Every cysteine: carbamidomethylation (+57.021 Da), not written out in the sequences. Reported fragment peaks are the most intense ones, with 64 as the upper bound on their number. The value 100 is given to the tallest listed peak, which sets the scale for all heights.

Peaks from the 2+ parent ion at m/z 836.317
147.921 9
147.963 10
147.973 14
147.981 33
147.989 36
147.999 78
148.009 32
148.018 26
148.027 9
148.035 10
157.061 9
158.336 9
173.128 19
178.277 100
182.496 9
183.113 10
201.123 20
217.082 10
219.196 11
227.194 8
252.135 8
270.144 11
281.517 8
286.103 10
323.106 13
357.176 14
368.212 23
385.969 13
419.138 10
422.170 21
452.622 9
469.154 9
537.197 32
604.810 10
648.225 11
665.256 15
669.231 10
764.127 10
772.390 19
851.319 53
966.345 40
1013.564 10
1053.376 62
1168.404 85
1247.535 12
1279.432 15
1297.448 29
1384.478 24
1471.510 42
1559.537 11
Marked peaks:
422.17,y3 +CDK
537.20,y4 +D
665.26,y5 +Q
851.32,y7 +GE
966.35,y8 +D
1053.38,y9 +S
1168.40,y10 +D
1297.45,y11 +E
1384.48,y12 +S
1471.51,y13 +S
201.12,b2 +LS
648.23,y5-17
1279.43,y11-18
183.11,b2-18
270.14,b3-18
357.18,b4-18
173.13,a2
217.08,internal SE
419.14,internal SSED
Putative peptide: LSSSEDSDGEQDCDK
How sure: confident
Molecular formula: C62H98N18O34S; Residues the ladder does not order: L1-S2, G9-E10, C13-K15

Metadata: Organisms in this study: Homo sapiens and Mus musculus. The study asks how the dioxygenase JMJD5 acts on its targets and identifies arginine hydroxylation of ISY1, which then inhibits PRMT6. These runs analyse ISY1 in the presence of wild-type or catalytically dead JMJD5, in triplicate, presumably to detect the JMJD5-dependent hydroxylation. The digesting enzyme was trypsin. Setup: Orbitrap Fusion Lumos, HCD.